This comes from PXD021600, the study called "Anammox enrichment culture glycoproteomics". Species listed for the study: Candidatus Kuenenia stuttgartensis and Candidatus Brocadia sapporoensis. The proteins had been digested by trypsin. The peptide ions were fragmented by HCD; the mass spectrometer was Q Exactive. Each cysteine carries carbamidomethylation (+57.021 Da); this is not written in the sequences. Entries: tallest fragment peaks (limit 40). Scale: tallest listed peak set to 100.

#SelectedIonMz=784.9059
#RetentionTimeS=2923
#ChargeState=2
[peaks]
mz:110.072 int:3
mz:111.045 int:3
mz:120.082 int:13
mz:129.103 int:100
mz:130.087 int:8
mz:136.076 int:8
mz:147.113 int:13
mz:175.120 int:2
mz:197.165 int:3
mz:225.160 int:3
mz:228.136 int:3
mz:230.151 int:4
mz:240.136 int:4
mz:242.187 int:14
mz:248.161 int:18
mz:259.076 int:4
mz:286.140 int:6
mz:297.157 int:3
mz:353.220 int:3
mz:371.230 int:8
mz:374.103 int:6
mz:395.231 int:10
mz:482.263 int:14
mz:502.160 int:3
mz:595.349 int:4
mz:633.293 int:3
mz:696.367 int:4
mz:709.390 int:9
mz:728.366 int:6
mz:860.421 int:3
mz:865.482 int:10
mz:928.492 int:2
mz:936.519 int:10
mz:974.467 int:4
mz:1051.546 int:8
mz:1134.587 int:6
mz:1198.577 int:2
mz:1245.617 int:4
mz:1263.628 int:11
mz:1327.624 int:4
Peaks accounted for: 147.113 is y(1) | 248.161 is y(2) | 395.231 is y(3) | 482.263 is y(4) | 595.349 is y(5) | 709.390 is y(6) | 865.482 is y(8) | 936.519 is y(9) | 1051.546 is y(10) | 1198.577 is y(11) | 1327.624 is y(12) | 728.366 is y(13)^2+ | 242.187 is b(2) | 371.230 is b(3) | 633.293 is b(5) | 860.421 is b(8) | 974.467 is b(9) | 129.103 is y(1)-H2O | 130.087 is y(1)-NH3 | 230.151 is y(2)-H2O | 1134.587 is y(11)-CH4SO | 1263.628 is y(12)-CH4SO | 696.367 is y(13)-CH4SO^2+ | 225.160 is b(2)-NH3 | 353.220 is b(3)-H2O | 228.136 is NL internal | 120.082 is F immonium
Top candidate: LKEM(ox)DAGVNLSFTK, 0.99
Precursor error: +3.6 ppm; Explained intensity: 86%; Cleavages seen: 12 of 13; Protein's organism: Kuenenia stuttgartiensis; Residues whose order the peaks leave open: G7-V8